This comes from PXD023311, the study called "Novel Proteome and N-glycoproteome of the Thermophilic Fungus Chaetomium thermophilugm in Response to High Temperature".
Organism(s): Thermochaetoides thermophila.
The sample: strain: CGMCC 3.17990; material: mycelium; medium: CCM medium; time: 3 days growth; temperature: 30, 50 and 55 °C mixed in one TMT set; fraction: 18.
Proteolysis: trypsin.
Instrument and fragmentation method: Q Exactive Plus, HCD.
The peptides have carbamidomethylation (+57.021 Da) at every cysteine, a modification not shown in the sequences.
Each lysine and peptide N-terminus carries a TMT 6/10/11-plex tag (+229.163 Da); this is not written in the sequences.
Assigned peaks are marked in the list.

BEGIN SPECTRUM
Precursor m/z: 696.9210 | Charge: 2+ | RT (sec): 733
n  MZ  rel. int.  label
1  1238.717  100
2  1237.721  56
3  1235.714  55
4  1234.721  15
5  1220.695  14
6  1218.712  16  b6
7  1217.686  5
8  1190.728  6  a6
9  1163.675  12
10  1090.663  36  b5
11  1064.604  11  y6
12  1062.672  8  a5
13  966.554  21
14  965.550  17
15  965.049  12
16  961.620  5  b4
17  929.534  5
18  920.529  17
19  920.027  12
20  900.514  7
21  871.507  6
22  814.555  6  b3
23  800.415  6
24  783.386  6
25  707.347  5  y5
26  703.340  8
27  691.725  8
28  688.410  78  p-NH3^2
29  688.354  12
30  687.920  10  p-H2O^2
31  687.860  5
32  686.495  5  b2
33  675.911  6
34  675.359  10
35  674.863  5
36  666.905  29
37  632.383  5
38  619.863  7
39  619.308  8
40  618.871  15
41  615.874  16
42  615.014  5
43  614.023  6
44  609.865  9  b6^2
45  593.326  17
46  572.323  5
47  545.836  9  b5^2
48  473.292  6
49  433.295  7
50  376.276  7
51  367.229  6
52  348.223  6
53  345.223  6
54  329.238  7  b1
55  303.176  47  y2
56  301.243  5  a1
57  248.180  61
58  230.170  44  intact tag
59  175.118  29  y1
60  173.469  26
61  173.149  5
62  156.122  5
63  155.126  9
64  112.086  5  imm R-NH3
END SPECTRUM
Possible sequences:
#1 VKQFEQR: very high
Matched intensity: 34% | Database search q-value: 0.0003 | Protein's organism: Chaetomium thermophilum | Residues the ladder does not order: none